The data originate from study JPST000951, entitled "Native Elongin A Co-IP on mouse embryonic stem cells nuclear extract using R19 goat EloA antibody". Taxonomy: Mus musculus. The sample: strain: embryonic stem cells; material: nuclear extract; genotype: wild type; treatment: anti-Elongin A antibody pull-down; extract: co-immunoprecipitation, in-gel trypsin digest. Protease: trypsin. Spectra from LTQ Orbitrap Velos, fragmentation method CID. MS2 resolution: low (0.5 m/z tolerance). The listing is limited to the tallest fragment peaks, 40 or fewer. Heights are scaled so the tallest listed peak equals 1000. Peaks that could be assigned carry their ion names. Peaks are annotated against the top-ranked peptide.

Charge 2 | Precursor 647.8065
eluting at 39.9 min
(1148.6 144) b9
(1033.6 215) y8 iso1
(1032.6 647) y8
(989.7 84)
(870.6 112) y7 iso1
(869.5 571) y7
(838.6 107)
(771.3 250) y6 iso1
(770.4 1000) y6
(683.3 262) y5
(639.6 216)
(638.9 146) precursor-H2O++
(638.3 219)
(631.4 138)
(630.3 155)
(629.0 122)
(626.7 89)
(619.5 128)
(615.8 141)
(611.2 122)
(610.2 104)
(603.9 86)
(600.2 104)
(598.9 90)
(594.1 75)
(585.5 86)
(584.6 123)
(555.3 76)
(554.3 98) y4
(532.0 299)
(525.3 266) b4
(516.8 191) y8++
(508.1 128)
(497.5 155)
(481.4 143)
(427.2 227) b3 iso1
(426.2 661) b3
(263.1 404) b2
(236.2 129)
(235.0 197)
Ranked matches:
- VYYVSEM(ox)M(ox)LK: very strong
PTMs: oxidation on M7 and oxidation on M8; Backbone bonds with an ion: 6 of 9; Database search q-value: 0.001; Taxon: Mus musculus; Stretches of unproven order: V1-Y2, M7-L9